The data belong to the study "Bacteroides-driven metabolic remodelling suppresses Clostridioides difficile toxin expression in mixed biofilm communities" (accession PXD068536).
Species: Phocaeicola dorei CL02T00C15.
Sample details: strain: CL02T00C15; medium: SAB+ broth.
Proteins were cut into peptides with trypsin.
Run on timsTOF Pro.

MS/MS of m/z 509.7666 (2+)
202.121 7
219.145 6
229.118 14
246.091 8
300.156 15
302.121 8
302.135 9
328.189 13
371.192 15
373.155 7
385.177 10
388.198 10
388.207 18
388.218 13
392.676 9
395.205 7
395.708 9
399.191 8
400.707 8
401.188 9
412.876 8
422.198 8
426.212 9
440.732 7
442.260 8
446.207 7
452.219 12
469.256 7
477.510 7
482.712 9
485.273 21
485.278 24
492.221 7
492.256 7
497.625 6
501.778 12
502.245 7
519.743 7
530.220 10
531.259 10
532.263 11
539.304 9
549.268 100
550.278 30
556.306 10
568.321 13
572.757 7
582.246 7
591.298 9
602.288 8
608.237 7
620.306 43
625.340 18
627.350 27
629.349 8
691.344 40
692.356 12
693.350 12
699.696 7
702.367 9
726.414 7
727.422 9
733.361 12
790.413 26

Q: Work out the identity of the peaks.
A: y4 at 452.219, y5 at 549.268, y6 at 620.306, y7 at 691.344, y8 at 790.413, y8²⁺ at 395.708, b2 at 229.118, b3 at 328.189, y4-CH4SO at 388.218, y5-CH4SO at 485.273, y5-H2O at 531.259, y6-CH4SO at 556.306, y6-H2O at 602.288, y7-CH4SO at 627.350, y8-CH4SO at 726.414, internal EVA at 300.156, internal EVAA at 371.192, internal APGM[Oxidation] at 373.155

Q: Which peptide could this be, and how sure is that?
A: VEVAAPGM[Oxidation]TK - almost certain

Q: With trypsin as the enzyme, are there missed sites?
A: Missed sites: 0.

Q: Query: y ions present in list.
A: y4, y5, y6, y7 and y8.